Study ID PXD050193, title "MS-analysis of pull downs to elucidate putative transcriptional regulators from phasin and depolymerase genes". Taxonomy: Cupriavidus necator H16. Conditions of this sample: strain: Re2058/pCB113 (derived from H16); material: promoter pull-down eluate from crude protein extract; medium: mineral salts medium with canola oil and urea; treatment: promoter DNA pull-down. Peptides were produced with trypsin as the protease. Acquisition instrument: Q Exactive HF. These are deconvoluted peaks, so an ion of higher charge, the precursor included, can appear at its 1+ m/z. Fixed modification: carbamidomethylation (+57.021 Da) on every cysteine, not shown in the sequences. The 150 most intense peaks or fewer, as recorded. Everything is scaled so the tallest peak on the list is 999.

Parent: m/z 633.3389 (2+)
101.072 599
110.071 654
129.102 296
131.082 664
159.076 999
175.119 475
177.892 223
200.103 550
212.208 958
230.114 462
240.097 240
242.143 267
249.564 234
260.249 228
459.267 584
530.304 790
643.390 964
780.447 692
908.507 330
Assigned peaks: y1 +R (175.119), y5 (459.267), y6 +A (530.304), y7 +L (643.390), y8 +H (780.447), y9 +Q (908.507), b2 +SA (159.076), b3 +A (230.114), a2 (131.082), int(AQ) (200.103), imm Q (101.072), imm H (110.071)
Proposed sequence: SAAQQHLAAAAAR
P(correct): 0.99
Modified residues: none; Mass error: -0.3 ppm; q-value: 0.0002; Organism: Cupriavidus necator; Neutral mass: 1264.663 Da; Stretches of unproven order: S1-A2